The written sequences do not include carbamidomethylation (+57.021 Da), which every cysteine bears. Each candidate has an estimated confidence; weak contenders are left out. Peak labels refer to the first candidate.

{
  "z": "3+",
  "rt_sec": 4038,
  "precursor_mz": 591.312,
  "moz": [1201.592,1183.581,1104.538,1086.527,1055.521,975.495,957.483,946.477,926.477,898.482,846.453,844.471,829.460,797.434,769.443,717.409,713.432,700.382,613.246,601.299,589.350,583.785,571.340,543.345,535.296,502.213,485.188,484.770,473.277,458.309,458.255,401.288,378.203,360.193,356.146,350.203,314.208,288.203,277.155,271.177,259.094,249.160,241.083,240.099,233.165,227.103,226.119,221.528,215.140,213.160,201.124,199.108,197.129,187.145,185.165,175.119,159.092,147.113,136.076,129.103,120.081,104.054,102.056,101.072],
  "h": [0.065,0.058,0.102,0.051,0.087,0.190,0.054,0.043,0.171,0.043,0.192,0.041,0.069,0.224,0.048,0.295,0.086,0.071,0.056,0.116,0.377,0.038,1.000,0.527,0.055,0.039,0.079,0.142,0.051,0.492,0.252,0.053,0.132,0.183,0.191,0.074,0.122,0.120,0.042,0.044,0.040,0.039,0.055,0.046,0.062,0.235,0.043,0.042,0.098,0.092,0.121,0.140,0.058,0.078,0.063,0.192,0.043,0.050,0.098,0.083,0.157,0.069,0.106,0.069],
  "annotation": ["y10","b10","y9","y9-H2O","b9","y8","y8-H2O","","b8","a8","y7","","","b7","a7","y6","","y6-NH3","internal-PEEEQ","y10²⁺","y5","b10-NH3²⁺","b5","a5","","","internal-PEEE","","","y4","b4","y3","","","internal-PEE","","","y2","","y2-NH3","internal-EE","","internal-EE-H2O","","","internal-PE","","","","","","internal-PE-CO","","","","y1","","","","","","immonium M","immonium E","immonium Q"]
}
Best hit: RIMGIPEEEQMGLLR - secure
Modified residues: none | Formula: C75H130N22O23S2 | Share of listed intensity explained: 72% | Source protein: Myosin-9 (MYH9, P35579) | Location: 327-341

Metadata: This one is from Homo sapiens. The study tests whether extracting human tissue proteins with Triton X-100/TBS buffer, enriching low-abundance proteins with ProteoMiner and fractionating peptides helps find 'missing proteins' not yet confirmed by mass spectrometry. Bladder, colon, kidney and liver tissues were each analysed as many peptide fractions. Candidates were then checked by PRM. Experimental condition: material: kidney tissue; method: LC-MS/MS, Q Exactive HF. Peptides were fragmented with HCD.